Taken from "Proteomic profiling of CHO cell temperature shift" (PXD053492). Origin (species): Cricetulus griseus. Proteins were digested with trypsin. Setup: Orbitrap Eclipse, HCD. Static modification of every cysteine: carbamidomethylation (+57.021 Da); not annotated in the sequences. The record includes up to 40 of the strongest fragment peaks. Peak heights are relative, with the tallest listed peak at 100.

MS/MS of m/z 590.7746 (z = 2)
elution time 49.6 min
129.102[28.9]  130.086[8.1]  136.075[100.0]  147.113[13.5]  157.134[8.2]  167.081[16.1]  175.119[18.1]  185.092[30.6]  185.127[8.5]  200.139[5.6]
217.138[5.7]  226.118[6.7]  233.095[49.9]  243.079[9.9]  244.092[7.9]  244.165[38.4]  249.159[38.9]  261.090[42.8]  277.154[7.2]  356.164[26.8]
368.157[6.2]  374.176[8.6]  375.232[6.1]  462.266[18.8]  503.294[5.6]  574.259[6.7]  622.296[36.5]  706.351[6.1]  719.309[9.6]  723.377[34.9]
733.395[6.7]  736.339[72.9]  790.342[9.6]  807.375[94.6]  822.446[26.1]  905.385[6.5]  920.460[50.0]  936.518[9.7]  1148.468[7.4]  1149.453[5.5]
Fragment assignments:
175.119 y1 +R
375.232 y3 +SL
462.266 y4 +S
622.296 y5 +C
736.339 y6 +N
807.375 y7 +A
920.460 y8 +L
261.090 b2 +EM
374.176 b3 +L
719.309 y6-NH3
790.342 y7-NH3
243.079 b2-H2O
356.164 b3-H2O
233.095 a2
157.134 LA-CO internal
185.127 LA internal
Candidate sequences:
* EMLANCSSLR, probability 0.99
Elemental formula: C46H81N15O17S2 | Theoretical neutral mass: 1179.5376 Da | Explained intensity: 52% | Cleavages seen: 7 of 9 | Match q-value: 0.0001 | Precursor neutral mass: 1179.535 Da | Order not fixed by the main ion series: E1-M2, S8-L9